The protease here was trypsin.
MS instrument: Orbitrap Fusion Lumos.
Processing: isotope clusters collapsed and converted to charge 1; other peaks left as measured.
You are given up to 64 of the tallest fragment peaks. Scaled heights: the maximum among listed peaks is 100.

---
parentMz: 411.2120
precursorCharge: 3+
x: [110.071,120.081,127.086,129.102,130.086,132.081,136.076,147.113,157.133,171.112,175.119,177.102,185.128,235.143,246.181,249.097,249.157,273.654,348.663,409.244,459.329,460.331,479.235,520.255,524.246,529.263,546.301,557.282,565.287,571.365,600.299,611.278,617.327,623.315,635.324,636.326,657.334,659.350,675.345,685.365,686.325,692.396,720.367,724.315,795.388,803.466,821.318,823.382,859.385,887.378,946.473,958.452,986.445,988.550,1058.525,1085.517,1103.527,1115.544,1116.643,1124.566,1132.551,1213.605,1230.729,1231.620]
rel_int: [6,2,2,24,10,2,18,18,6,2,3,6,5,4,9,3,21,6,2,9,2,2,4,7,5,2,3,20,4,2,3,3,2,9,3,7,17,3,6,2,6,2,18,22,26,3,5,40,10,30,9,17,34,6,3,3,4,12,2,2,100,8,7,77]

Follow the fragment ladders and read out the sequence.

For precursor m/z 411.2120 and charge 3+: neutral mass 1230.614 Da.

y ions: C-terminus first, starting mass water plus a proton (19.018):
y1 147.113: +128.095 = K
y2 246.181: +99.068 = V
y3 409.244: +163.063 = Y
y4 546.301: +137.057 = H
y5 675.345: +129.044 = E
y7 946.473: +271.128 = a gap that fits D + R (order open)
y8 1132.551: +186.078 = W
From the final y ion to the whole peptide (MH+): 99.07 = V

b series, N-terminal end first, starting from the mass of a proton (1.007):
b(n) 557.282: +556.275 = an unassigned stretch
b(n) 686.325: +129.043 = E
b(n) 823.382: +137.057 = H
b(n) 986.445: +163.063 = Y
b(n) 1085.517: +99.072 = V
Delta mass, final b ion to full peptide (MH+ minus water): 128.09 = K

The steps fix VW<gap 271.128>EHYVK, where a mass stands for residues that they leave open.

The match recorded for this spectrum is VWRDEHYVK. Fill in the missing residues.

Gap 271.128 -> RD (271.128)
Total: 1230.615 Da calculated, 1230.614 Da from the precursor.

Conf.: 99%
Peaks accounted for:
m/z 110.071: H immonium
m/z 129.102: y1-H2O
m/z 130.086: y1-NH3
m/z 136.076: Y immonium
m/z 147.113: y1
m/z 246.181: y2
m/z 273.654: y4++
m/z 409.244: y3
m/z 546.301: y4
m/z 557.282: b4
m/z 657.334: y5-H2O
m/z 675.345: y5
m/z 686.325: b5
m/z 795.388: a6
m/z 823.382: b6
m/z 946.473: y7
m/z 958.452: a7
m/z 986.445: b7
m/z 1085.517: b8
m/z 1132.551: y8
m/z 1231.620: parent